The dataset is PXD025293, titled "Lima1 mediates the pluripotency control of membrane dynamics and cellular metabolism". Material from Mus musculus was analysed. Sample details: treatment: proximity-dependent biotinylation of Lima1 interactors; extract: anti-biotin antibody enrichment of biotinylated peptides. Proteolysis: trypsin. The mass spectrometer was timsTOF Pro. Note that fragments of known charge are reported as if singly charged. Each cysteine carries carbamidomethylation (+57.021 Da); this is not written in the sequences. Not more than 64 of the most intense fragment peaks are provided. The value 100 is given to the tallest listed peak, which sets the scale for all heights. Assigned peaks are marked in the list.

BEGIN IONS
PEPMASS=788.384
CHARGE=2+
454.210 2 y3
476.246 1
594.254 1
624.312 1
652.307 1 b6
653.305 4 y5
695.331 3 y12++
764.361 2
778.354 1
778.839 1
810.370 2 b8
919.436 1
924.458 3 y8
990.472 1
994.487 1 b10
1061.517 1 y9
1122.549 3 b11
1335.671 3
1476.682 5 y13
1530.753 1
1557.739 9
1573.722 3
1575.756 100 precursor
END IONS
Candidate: VSVNDHSALAQFCK
Chance of being right: 99%
Other possibilities: none close
Elemental formula: C67H106N20O22S
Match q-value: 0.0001
Taxon: Mus musculus
Specificity: one end was not made by the enzyme